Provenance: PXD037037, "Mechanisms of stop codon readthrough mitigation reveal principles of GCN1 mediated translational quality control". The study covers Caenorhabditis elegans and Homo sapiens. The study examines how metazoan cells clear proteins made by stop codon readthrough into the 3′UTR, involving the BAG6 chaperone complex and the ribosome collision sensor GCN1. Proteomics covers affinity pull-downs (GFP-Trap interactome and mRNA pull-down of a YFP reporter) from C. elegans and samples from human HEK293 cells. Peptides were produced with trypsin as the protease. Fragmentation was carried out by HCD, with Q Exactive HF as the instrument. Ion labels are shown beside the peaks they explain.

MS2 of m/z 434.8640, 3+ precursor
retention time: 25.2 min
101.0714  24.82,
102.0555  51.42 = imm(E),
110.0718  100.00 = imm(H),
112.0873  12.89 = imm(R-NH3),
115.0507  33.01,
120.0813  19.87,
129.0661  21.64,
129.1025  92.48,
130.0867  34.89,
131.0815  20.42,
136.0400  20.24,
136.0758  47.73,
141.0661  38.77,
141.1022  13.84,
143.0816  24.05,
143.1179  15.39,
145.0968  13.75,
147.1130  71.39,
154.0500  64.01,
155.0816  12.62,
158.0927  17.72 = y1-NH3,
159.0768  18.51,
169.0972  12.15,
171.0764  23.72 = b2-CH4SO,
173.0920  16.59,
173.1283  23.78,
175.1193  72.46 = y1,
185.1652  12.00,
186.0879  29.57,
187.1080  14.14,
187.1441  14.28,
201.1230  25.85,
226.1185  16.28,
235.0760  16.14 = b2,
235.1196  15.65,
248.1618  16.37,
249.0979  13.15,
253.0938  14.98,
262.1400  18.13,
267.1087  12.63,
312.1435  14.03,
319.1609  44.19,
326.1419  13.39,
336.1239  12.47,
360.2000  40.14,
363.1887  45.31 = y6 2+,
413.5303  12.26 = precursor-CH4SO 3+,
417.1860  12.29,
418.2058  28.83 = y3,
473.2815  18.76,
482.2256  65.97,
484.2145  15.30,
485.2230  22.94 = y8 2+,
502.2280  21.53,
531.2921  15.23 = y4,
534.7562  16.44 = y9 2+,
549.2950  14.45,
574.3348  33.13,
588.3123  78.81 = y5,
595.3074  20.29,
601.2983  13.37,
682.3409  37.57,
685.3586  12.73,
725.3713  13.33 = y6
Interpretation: SM(+15.99)VDEHGINER
Probability correct: 0.99
Mods: oxidation on M2 | Theoretical neutral mass: 1301.5670 Da | Error: +2.4 ppm